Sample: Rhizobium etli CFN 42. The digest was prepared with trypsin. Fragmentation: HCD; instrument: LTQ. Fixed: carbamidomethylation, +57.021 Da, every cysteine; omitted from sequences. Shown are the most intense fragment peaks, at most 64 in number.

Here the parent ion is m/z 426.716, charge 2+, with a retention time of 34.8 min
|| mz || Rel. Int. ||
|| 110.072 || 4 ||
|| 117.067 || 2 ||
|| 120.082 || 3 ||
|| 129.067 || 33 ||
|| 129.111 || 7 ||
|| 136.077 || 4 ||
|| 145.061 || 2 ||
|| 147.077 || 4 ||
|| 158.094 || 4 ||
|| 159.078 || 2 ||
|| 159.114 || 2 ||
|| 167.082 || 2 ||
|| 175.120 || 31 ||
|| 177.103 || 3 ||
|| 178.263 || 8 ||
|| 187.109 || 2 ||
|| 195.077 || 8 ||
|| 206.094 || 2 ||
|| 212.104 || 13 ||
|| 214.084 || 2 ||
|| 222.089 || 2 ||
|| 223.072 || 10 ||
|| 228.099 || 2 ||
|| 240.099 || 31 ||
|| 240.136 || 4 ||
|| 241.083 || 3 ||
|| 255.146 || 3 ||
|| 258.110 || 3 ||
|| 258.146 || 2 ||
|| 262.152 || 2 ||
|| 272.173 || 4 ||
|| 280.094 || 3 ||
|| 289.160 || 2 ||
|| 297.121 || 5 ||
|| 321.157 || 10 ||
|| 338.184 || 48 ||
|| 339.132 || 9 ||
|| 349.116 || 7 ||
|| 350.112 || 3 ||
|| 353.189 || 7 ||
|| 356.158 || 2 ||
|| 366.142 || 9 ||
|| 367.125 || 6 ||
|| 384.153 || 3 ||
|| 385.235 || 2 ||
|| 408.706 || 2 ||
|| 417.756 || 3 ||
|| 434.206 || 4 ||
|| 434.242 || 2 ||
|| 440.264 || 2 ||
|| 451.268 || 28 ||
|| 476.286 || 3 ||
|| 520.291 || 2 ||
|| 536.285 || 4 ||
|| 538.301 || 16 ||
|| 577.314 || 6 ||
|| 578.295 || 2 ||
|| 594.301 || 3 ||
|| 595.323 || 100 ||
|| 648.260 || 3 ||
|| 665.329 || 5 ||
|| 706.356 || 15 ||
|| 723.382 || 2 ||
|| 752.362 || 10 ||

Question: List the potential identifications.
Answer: EQGSLYR - 99%

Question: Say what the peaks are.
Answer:
117.067,internal GS-28
136.077,immonium Y
145.061,internal GS
158.094,y1-17
175.120,y1
240.099,b2-18
240.136,internal GSL-18
241.083,b2-17
258.110,b2
258.146,internal GSL
289.160,y5-18(2+)
297.121,b3-18
321.157,y2-17
338.184,y2
353.189,y6-18(2+)
384.153,b4-18
434.242,y3-17
451.268,y3
520.291,y4-18
538.301,y4
577.314,y5-18
578.295,y5-17
595.323,y5
706.356,y6-17
723.382,y6